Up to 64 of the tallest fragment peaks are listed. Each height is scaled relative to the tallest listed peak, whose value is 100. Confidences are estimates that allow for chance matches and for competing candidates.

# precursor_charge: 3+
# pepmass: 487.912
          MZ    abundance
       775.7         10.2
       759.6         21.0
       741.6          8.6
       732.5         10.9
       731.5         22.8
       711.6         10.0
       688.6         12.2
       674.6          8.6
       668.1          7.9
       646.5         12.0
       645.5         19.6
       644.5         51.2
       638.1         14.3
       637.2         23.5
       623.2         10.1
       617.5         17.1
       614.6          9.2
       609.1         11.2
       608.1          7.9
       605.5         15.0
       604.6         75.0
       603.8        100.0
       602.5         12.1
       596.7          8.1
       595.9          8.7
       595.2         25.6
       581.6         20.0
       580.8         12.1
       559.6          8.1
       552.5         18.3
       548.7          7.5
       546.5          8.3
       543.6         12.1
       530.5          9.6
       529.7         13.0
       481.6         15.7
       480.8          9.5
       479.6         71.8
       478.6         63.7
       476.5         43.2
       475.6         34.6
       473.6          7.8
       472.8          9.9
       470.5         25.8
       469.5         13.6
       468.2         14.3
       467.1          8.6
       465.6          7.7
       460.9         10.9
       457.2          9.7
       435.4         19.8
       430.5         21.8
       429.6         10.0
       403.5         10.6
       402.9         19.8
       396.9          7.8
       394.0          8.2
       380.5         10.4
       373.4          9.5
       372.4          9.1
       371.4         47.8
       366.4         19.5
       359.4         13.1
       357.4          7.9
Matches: {"KLSSDAEQDEIAR": "80%"}
Peak labels: y3 +IAR at 359.4, b6 at 602.5, b8^2 +EQ at 430.5, b10^2 +DE at 552.5, b11^2 +I at 609.1, b12^2 +A at 644.5, y6^2 or b7^2 at 366.4, y6 or b7 at 731.5

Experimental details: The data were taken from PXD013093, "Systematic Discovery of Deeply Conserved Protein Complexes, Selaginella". Taxon: Selaginella moellendorffii. Sample conditions: run type: fraction series; material: green tissue; extract: native protein extract, size exclusion chromatography; fraction: SEC fraction 23. The sample was digested using trypsin. Instrument of acquisition: Orbitrap Fusion Lumos. Low-resolution MS/MS; allow 0.5 m/z on fragment masses.